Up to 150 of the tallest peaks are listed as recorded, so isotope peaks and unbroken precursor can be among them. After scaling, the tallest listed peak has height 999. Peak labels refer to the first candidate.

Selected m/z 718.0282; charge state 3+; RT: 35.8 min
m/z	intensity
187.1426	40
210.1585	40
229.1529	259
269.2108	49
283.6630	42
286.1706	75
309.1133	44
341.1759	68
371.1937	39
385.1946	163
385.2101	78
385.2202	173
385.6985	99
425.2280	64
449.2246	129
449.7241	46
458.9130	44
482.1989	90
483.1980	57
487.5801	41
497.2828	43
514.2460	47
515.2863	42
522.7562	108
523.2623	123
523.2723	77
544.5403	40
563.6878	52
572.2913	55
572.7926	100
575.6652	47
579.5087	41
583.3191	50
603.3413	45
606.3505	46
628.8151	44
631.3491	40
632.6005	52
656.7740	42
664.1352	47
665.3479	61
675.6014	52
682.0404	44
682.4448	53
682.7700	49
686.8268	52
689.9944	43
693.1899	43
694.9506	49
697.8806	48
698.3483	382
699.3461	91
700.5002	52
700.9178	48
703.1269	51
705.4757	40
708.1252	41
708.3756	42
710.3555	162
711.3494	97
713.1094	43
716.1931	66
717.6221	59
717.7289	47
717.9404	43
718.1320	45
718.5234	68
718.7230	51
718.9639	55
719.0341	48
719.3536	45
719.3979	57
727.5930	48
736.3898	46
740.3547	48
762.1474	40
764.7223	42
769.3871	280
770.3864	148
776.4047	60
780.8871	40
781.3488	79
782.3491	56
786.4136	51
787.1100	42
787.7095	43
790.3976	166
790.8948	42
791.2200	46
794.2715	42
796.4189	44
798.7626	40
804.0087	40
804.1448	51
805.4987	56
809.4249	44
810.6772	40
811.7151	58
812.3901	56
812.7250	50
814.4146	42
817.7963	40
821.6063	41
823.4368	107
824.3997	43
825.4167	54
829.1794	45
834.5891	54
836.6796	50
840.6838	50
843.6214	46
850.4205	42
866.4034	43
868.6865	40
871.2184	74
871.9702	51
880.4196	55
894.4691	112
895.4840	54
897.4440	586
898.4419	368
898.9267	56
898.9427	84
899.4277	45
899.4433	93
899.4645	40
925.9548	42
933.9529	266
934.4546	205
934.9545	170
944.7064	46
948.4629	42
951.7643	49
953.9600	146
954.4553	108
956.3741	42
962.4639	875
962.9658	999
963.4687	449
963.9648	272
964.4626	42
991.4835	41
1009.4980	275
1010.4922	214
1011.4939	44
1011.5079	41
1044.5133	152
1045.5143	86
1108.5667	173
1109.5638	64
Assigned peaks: y2 229.1529 | y7 710.3555 | y8 823.4368 | y9 894.4691 | y10 1009.4980 | y11 1108.5667 | b3 385.2202 | b5 583.3191 | b6 698.3483 | b7 769.3871 | b7++ 385.1946 | b8 897.4440 | b8++ 449.2246 | b9 1044.5133 | b9++ 522.7562 | b10++ 572.2913 | b14++ 790.3976 | b17++ 933.9529 | b18++ 962.4639 | y10-H2O 991.4835 | b8-NH3 880.4196 | b9-NH3++ 514.2460 | b18-NH3++ 953.9600 | b7++ iso1 385.6985 | b8++ iso1 449.7241 | b9++ iso1 523.2623 | b6 iso1 699.3461 | b7 iso1 770.3864 | b14++ iso1 790.8948 | b8 iso1 898.4419 | b17++ iso1 934.4546 | b17++ iso2 934.9545 | b18-NH3++ iso1 954.4553 | b18++ iso1 962.9658 | b18++ iso2 963.4687 | b18++ iso3 963.9648 | b9 iso1 1045.5143 | y11 iso1 1109.5638
Hits: {"RLDPTDAQFVDAIHTDAGPI": "high, 99%"}
Mods: none | Precursor mass error: +1.5 ppm | Share of listed intensity explained: 58% | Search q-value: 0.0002 | Protein match: Pancreatic triacylglycerol lipase (Pnlip, Q6P8U6) | Position in protein: 207-226

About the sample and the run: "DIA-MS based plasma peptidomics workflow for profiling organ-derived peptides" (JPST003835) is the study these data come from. Sample species: Mus musculus. Sample details: material: pancreas; extract: endogenous peptide extract. Undigested sample; no protease applied. Instrument for these spectra: timsTOF HT.